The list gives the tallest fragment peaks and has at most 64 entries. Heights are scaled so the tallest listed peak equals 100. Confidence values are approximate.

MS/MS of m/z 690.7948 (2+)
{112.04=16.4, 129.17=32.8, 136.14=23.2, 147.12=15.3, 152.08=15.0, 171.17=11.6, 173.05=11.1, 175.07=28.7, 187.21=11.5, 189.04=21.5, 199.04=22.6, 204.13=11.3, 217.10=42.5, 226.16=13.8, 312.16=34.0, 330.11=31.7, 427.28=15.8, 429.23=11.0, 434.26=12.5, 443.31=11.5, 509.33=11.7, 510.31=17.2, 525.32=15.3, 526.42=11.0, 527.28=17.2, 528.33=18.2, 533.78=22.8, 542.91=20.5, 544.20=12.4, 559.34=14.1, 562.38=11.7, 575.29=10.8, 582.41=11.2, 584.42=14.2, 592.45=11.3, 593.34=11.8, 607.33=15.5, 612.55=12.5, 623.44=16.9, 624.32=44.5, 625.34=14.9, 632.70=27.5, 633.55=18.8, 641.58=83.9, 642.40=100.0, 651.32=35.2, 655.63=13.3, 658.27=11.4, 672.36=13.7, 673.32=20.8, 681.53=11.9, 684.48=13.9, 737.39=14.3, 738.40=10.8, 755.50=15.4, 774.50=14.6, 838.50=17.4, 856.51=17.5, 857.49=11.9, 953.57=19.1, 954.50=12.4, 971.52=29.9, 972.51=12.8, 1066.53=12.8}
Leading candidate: SELDT(ph)IDSQHR (0.80) or S(ph)ELDTIDSQHR (0.10) or SELDTIDS(ph)QHR (0.05)
Positional isomers that this scan does not fully resolve.
From protein: Excitatory amino acid transporter 2 (SLC1A2, P43004); Location: 499-509; Organism: Homo sapiens
Explained peaks (best match): 175.07 [y1], 312.16 [y2], 527.28 [y4], 755.50 [y6], 217.10 [b2], 330.11 [b3], 737.39 [y6-H2O], 838.50 [y7-H3PO4], 1066.53 [y9-H3PO4], 199.04 [b2-H2O], 971.52 [b9-H3PO4], 189.04 [a2], 641.58 [parent-H3PO4²⁺], 972.51 [b9-H3PO4 M+1]

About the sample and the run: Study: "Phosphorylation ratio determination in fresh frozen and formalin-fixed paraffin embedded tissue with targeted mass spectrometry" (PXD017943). The analysed material came from Homo sapiens. Conditions of this sample: material: fresh frozen brain tissue; clinical group: normal brain. The mass spectrometer used for acquisition was Orbitrap Fusion Lumos. Fragment tolerance: 0.5 m/z.